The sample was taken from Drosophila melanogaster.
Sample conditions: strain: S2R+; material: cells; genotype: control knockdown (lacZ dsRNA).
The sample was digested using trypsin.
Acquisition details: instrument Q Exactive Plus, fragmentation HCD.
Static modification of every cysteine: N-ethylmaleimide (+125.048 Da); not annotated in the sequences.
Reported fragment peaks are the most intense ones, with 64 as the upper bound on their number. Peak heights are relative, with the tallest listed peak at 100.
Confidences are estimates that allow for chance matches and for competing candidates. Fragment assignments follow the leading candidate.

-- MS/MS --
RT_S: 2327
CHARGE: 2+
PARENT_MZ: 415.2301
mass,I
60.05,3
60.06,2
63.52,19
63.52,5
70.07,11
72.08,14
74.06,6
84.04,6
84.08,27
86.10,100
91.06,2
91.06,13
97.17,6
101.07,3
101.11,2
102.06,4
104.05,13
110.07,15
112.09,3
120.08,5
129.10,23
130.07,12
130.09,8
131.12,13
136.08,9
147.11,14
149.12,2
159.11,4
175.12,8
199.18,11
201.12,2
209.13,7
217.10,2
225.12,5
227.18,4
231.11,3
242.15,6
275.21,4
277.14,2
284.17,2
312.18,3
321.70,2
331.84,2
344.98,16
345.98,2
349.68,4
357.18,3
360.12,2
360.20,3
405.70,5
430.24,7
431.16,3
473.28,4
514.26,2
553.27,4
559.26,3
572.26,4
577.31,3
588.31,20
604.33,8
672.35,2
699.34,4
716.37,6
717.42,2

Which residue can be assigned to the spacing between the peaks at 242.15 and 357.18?
That is a gap of 115.03, so it matches aspartate (D) (residue mass 115.03).

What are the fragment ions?
mz,ion
86.10,imm. L/I
588.31,y5
175.12,y1
242.15,b2
716.37,y6
84.04,imm. Q-NH3
225.12,b2-NH3
699.34,y6-NH3
349.68,y6-H2O++
473.28,y4
101.07,imm. Q
112.09,imm. R-NH3
357.18,b3
360.20,y3

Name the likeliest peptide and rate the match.
- LQDLNAR | secure, 99%

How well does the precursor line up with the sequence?
+0.3 ppm, based on a calculated m/z of 415.2300.

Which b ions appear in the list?
b2 and b3.

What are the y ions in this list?
y1, y3, y4, y5 and y6.